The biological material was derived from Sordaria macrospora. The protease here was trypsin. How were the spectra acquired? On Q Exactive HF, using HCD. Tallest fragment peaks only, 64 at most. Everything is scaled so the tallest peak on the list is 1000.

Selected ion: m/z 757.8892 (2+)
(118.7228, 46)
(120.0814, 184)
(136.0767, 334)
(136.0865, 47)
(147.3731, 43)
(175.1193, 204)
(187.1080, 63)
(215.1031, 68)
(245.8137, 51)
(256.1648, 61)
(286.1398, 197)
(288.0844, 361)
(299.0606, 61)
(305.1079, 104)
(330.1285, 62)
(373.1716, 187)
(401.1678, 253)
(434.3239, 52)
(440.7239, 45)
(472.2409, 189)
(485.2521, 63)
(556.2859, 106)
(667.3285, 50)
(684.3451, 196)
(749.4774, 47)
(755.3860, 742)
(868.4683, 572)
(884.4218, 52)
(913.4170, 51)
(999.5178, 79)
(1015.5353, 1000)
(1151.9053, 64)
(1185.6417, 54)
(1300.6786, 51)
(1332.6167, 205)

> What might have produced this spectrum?
VDDGLFIAQAFYR (confidence 99%)

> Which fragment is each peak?
imm. F = 120.0814, imm. Y = 136.0767, y1 = 175.1193, a2 = 187.1080, b2 = 215.1031, int DGL = 286.1398, int DDG = 288.0844, b3 = 330.1285, int DDGL = 401.1678, y3 = 485.2521, y4 = 556.2859, y5-NH3 = 667.3285, y5 = 684.3451, y6 = 755.3860, y7 = 868.4683, y8 = 1015.5353, y10 = 1185.6417, y11 = 1300.6786

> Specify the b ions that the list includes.
b2 and b3.

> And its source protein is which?
Glutamine amidotransferase domain-containing protein (SMACR_01038, A0A8S8ZRX7), residues 255 to 267.

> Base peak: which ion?
Peak m/z 1015.5353 -> y8: the last 8 residues (FIAQAFYR), charge 1+.